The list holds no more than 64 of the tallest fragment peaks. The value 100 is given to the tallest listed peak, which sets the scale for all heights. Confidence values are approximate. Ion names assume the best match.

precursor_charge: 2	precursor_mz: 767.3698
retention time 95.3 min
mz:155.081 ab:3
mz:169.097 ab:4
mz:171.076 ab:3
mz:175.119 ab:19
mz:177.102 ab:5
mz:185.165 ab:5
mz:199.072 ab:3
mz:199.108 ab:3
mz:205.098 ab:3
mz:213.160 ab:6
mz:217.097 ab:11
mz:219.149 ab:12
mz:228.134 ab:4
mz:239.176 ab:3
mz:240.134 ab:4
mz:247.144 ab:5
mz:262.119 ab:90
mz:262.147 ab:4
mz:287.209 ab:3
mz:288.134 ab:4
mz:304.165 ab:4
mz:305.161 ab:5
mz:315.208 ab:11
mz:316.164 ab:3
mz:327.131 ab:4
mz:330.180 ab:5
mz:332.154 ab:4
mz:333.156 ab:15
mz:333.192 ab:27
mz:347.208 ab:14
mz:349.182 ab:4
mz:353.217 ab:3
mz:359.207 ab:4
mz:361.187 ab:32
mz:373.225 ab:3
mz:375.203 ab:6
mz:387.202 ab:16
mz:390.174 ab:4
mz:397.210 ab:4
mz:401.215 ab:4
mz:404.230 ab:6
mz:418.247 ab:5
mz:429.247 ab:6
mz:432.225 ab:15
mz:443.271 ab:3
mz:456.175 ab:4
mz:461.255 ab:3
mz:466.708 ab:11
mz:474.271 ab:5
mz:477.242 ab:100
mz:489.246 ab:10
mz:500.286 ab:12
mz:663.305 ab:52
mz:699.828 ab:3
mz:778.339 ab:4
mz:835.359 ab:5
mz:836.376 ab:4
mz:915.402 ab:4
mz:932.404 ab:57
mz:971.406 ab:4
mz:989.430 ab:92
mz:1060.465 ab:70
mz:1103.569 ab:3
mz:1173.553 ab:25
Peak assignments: 175.119 -> y_1 | 262.147 -> y_2 | 349.182 -> y_3 | 477.242 -> y_5 | 663.305 -> y_7 | 778.339 -> y_8 | 835.359 -> y_9 | 932.404 -> y_10 | 466.708 -> y_10^2+ | 989.430 -> y_11 | 1060.465 -> y_12 | 1173.553 -> y_13 | 262.119 -> b_3 | 361.187 -> b_4 | 474.271 -> b_5 | 332.154 -> y_3-17 | 971.406 -> y_11-18 | 333.192 -> a_4 | 155.081 -> int. GP | 177.102 -> int. GF-28 | 185.165 -> int. VL-28 | 205.098 -> int. GF | 213.160 -> int. VL | 219.149 -> int. FV-28 | 247.144 -> int. FV | 304.165 -> int. GFV | 327.131 -> int. GPGD | 456.175 -> int. PGDAD
Potential peptides:
1. GGFVLAGPGDADGASSR: almost certain
Elemental formula: C64H100N20O24
Monoisotopic mass: 1532.7219 Da
Precursor error: +2.0 ppm
Explained intensity: 76%
Cleavages seen: 12 of 16
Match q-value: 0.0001
From protein: Junctophilin-4 (Jph4, Q80WT0)
Residues: 193-209
Organism: Mus musculus
Stretches of unproven order: G1-F3, A11-D12, G13-A14

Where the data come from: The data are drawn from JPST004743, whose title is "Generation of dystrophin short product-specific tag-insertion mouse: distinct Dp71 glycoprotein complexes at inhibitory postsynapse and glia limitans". The origin of the sample is Mus musculus. The sample was digested using trypsin. The measurements used Q Exactive as the mass spectrometer and HCD for fragmentation.